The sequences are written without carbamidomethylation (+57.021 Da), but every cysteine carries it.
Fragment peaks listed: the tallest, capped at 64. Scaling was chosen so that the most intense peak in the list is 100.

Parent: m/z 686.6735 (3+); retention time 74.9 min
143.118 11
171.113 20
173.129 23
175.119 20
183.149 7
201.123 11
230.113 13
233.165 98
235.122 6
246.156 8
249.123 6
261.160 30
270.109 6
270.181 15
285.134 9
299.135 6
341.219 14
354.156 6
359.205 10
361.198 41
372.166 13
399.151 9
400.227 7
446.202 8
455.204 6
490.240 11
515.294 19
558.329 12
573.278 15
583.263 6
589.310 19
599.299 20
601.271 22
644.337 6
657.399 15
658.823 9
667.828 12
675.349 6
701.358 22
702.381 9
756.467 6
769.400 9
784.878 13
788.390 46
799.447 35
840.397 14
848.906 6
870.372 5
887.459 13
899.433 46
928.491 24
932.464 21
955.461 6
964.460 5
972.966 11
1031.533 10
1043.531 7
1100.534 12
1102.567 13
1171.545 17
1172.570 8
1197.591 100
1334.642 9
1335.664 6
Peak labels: 1197.59 y10+, 233.17 a2+, 899.43 y15++, 361.20 y2+, 799.45 y6+, 261.16 b2+, 928.49 y7+, 175.12 y1+, 599.30 y10++, 589.31 y4+, 372.17 internal SFH, 230.11 internal TQ, 667.83 y11++, 1100.53 y9+, 972.97 y16++, 490.24 y3+, 285.13 internal FH, 399.15 internal PGDE, 658.82 y11-H2O++, 1334.64 y11+, 400.23 y6++, 354.16 internal SFH-H2O, 848.91 y14++, 270.11 internal PGD, 249.12 internal FT, 964.46 y16-NH3++
ID: LFTQSFHPGDEPIVEWR
Probability correct: 99%
PTMs: none | Monoisotopic mass: 2057.0007 Da | Precursor mass error: -1.0 ppm | Matched intensity: 55% | Backbone bonds with an ion: 12 of 16 | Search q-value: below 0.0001 | From protein: Uracil phosphoribosyltransferase (MXAN_0123, Q1DG17) | Residues: 324-340 | Species: Myxococcus xanthus | Observed mass: 2056.999 Da | Order not fixed by the main ion series: Q4-F6, G9-D10, P12-I13
Looks chimeric with: VPFTLVVGDNEVSGEGVSPR, 3+, precursor 686.69. Ions: 359.21 y3+, 515.29 y5+, 558.33 b5+, 644.34 y6+, 657.40 b6+, 701.36 y7+, 756.47 b7+, 788.39 y8+, 887.46 y9+

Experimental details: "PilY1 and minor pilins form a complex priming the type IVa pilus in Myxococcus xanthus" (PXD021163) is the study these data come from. The analysed material came from Myxococcus xanthus DK 1622. Digestion was done with trypsin. Acquisition instrument: Q Exactive.